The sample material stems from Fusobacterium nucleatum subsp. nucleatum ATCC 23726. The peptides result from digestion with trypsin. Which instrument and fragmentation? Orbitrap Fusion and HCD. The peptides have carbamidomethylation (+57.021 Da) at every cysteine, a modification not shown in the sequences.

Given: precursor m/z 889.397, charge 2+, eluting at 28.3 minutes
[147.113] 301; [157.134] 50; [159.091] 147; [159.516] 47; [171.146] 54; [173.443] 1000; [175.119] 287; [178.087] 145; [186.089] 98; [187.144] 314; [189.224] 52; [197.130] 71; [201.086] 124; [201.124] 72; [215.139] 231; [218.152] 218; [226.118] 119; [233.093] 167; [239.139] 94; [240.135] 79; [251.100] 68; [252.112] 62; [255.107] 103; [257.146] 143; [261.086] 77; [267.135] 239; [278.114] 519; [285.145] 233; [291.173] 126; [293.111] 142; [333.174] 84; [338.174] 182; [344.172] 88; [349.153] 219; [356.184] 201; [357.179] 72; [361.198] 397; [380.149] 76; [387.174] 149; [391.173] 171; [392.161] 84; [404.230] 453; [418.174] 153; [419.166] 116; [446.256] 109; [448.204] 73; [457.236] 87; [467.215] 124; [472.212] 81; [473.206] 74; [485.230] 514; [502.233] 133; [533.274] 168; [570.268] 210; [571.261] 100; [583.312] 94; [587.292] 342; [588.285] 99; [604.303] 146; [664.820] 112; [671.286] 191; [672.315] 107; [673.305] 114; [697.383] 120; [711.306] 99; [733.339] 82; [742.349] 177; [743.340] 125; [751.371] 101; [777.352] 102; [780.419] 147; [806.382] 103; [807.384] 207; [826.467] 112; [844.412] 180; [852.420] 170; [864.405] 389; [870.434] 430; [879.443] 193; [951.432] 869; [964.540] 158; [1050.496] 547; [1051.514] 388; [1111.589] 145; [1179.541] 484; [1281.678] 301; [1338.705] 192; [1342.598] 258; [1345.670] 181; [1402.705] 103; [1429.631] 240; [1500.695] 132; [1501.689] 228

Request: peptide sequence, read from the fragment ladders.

The neutral mass calculated from the precursor m/z 889.397 and charge 2+ is 1776.779 Da.

y ions, from the C-terminus, starting at water plus a proton (19.018):
y1 175.119: +156.101 = R
y2 361.198: +186.079 = W
y4 587.292: +226.094 = a gap that could be E + P
y6 807.384: +220.092 = a gap that could be G + Y
y7 864.405: +57.021 = G
y8 951.432: +87.027 = S
y9 1050.496: +99.064 = V
y10 1179.541: +129.045 = E
y11 1342.598: +163.057 = Y
y12 1429.631: +87.033 = S
Delta mass, final y ion to intact peptide (MH+): 348.16 = a stretch that the mass alone does not identify

Reading from the N-terminal end, the b series starts at a proton (1.007):
b2 278.114: +277.107 = a gap that could be N + Y
b3 349.153: +71.039 = A

These steps get as far as <277.107>ASYEVSG<220.092><226.094>WR, leaving the gaps open.

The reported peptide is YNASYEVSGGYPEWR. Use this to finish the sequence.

277.107 = YN (calculated 277.106)
220.092 = GY (calculated 220.085)
226.094 = PE (calculated 226.095)
Whole peptide: calculated 1776.774 Da, measured 1776.779.

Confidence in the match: high, 99%
Peak identities: 159.091: immonium W; 175.119: y1; 261.086: b2-NH3; 278.114: b2; 344.172: y2-NH3; 349.153: b3; 361.198: y2; 418.174: b4-H2O; 467.215: y8-H2O^2; 473.206: y3-NH3; 570.268: y4-NH3; 587.292: y4; 733.339: y5-NH3; 807.384: y6; 864.405: y7; 951.432: y8; 1050.496: y9; 1179.541: y10; 1342.598: y11; 1429.631: y12; 1500.695: y13; 1501.689: y13 iso1